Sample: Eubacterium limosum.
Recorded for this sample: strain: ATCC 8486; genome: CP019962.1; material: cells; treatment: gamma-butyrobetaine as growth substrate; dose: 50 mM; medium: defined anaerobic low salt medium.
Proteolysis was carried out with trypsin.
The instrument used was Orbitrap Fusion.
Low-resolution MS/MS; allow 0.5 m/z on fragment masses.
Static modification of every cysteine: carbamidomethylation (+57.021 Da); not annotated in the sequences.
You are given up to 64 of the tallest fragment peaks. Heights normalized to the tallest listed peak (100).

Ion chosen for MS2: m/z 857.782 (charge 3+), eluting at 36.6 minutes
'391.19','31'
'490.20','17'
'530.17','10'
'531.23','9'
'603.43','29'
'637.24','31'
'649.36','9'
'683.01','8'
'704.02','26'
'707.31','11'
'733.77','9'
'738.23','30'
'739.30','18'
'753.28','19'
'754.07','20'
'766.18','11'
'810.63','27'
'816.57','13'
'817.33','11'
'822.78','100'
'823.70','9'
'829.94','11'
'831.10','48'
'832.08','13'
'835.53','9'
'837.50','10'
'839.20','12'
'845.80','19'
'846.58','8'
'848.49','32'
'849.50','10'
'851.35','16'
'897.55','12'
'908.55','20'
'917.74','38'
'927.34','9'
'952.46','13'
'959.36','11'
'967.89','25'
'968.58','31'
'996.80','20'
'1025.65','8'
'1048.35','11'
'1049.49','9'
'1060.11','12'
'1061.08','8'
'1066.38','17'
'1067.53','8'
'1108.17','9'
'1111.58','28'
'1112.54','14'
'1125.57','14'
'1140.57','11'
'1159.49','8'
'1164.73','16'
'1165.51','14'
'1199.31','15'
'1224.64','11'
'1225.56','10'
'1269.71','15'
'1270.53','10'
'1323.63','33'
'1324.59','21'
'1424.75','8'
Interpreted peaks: y_5 (637.24), y_6 +T (738.23), y_7 +I (851.35), y_8 +T (952.46), y_9 +N (1066.38), y_10 +V (1165.51), y_19^2 (1108.17), y_20^2 +L (1164.73), b_12^2 (704.02), b_13^2 +V (753.28), b_14^2 +N (810.63), b_16^2 +TI (917.74), b_17^2 +T (967.89), b_18^2 +G (996.80), b_20^2 +EE (1125.57), b_21^2 +F (1199.31), b_16-18^2 (908.55), y_6 isotope (739.30), y_9 isotope (1067.53)
Candidate peptides: {"DKLVEISEHLLEVNTITGEEFR": "secure"}
Elemental formula: C113H183N29O39
Calculated monoisotopic mass: 2570.3228 Da
Cleavages seen: 11 of 21
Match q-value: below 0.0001
Protein: ATP-dependent zinc metalloprotease FtsH (ftsH, A0AAC9QTL7)
Location: 580-601
Species: Eubacterium limosum
Neutral mass: 2570.324 Da
Residues whose order the peaks leave open: D1-K2, V4-E12